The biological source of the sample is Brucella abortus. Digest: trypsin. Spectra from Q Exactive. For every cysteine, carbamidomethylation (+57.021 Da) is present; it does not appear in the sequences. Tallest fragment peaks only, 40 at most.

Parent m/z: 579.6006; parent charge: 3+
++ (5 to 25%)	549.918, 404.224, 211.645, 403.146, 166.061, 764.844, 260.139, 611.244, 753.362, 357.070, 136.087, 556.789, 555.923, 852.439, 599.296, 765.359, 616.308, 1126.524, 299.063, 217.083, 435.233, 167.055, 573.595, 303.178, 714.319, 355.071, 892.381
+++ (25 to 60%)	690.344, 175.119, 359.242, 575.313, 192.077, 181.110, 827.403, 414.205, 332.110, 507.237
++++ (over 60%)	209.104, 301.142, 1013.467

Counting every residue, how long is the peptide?
Residues: 16.

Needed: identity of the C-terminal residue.
Arginine, R.

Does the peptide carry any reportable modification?
Nope.

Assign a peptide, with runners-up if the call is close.
AHTDDAIGEHDTDALR
How sure: 0.99

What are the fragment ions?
{"175.119": "y1", "359.242": "y3", "575.313": "y5", "690.344": "y6", "827.403": "y7", "414.205": "y7(2+)", "1013.467": "y9", "507.237": "y9(2+)", "599.296": "y11(2+)", "714.319": "y13(2+)", "764.844": "y14(2+)", "555.923": "y15(3+)", "209.104": "b2", "611.244": "b6", "892.381": "b9-H2O", "181.110": "a2", "573.595": "parent-H2O(3+)", "217.083": "internal TD", "332.110": "internal TDD", "403.146": "internal TDDA"}